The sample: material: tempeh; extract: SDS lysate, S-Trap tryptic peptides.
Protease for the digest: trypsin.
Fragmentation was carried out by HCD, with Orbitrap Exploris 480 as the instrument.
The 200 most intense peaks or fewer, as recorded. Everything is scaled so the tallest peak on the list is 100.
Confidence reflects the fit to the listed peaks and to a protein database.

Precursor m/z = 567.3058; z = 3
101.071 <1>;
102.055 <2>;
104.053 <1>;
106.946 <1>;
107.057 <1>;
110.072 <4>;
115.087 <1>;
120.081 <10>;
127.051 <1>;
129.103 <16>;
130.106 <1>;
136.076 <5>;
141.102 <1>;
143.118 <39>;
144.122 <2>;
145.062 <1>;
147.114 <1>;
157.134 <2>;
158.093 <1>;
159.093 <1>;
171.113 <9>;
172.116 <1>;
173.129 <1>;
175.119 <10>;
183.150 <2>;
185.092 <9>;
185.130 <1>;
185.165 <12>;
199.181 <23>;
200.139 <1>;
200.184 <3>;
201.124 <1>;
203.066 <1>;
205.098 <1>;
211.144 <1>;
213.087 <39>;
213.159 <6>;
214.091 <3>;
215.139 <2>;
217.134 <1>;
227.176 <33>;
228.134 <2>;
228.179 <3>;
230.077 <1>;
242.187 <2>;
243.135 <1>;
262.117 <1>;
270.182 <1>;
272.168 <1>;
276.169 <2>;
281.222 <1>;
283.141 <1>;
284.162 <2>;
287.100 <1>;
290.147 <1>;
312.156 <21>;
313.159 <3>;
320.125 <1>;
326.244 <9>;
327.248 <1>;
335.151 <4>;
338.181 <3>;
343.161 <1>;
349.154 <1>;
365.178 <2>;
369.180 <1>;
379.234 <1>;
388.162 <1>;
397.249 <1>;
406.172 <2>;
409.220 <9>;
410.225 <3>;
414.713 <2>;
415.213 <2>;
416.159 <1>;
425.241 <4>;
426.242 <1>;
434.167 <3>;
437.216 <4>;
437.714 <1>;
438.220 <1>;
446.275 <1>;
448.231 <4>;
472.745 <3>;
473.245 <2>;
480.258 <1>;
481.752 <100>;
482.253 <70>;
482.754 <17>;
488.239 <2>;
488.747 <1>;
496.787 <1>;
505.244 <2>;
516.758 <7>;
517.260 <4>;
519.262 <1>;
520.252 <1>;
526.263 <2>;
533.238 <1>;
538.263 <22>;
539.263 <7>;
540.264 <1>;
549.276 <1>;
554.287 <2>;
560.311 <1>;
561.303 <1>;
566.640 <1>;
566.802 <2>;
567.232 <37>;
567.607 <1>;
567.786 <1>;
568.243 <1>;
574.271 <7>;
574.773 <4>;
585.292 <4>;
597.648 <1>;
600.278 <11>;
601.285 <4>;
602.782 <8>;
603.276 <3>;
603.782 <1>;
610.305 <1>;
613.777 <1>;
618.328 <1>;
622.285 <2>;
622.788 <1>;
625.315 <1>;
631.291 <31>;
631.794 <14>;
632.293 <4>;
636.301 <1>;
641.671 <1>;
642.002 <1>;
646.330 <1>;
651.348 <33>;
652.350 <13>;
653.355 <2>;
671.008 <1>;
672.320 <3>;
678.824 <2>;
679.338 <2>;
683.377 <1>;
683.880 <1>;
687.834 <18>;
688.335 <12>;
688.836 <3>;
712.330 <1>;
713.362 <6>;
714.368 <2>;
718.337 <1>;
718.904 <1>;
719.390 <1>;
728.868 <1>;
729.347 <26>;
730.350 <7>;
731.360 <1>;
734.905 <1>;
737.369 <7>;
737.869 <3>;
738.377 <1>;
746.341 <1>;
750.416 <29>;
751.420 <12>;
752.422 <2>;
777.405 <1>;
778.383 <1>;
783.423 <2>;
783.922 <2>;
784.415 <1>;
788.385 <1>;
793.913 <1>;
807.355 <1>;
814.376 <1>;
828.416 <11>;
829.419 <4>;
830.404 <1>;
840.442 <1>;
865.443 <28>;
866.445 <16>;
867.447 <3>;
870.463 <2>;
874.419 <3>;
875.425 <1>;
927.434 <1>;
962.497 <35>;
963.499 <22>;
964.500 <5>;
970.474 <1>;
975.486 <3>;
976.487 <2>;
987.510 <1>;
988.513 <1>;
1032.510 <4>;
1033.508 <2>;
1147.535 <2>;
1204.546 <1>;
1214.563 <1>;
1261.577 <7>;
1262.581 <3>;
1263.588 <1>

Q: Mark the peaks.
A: 227.176 (b2); 631.291 (y12²⁺); 729.347 (y6); 199.181 (a2); 687.834 (y13²⁺); 631.794 (y12²⁺ M+1); 688.335 (y13²⁺ M+1); 828.416 (y7); 120.081 (imm(F)); 175.119 (y1); 326.244 (b3); 602.782 (y11²⁺); 516.758 (y9²⁺); 730.350 (y6 M+1); 737.369 (y14²⁺); 574.271 (y10²⁺); 1261.577 (y12); 335.151 (y2); 829.419 (y7 M+1); 574.773 (y10²⁺ M+1); 517.260 (y9²⁺ M+1); 585.292 (y4); 110.072 (imm(H)); 448.231 (y3); 632.293 (y12²⁺ M+2); 1032.510 (y9); 737.869 (y14²⁺ M+1); 1262.581 (y12 M+1); 228.179 (b2 M+1); 672.320 (y5); 975.486 (y8); 338.181 (internal SHI); 688.836 (y13²⁺ M+2); 200.184 (a2 M+1); 622.285 (y12-H2O²⁺); 678.824 (y13-H2O²⁺); 1147.535 (y10); 414.713 (y7²⁺); 976.487 (y8 M+1); 1033.508 (y9 M+1); 365.178 (y6²⁺); 228.134 (internal LGG); 622.788 (y12-H2O²⁺ M+1); 731.360 (y6 M+2); 158.093 (y1-NH3); 327.248 (b3 M+1); 1204.546 (y11); 793.913 (y15²⁺); 230.077 (internal GGN[Deamidated]); 618.328 (b13-NH3²⁺); 270.182 (internal VLG); 683.880 (b14²⁺ M+1); 343.161 (internal LGGN[Deamidated]); 561.303 (parent-H2O³⁺); 738.377 (y14²⁺ M+2); 287.100 (internal GGN[Deamidated]G); 320.125 (internal N[Deamidated]GF); 1263.588 (y12 M+2); 683.377 (b14²⁺)

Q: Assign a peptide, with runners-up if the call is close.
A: LLVLGGN[Deamidated]GFVGSHIC[Carbamidomethyl]R
Est. probability: 0.99